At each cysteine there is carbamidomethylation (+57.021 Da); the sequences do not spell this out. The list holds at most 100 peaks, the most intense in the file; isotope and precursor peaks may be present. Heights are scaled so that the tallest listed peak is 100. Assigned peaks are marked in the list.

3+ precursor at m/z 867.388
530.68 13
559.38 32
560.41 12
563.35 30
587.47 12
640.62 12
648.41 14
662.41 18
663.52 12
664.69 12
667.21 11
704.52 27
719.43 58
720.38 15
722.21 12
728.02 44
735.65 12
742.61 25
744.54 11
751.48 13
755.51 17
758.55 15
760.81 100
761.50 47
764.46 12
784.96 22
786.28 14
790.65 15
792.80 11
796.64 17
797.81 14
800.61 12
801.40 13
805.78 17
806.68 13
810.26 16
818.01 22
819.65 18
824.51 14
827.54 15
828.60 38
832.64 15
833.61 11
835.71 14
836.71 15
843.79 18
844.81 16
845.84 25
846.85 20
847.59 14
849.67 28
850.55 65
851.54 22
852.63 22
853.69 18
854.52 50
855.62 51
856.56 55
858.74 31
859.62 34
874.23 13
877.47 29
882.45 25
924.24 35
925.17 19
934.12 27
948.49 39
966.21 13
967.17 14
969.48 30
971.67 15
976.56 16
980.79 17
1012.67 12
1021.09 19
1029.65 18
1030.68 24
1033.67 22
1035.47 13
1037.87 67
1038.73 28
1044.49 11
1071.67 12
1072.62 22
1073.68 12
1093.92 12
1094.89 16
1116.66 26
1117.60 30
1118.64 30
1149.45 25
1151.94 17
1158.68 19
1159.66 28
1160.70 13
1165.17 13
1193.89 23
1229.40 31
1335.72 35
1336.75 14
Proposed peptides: no reliable match

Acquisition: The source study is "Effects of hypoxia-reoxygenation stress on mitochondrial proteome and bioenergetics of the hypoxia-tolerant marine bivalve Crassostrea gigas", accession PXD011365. Source species: Magallana gigas. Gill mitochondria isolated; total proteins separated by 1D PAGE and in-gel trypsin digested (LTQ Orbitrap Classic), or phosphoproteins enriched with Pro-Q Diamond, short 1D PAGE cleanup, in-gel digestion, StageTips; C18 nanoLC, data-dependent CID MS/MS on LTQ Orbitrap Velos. The sample: material: gill mitochondria; extract: phosphoprotein-enriched mitochondrial proteins. The enzyme used for digestion was trypsin. The peptide ions were fragmented by CID. Fragment tolerance: 0.5 m/z.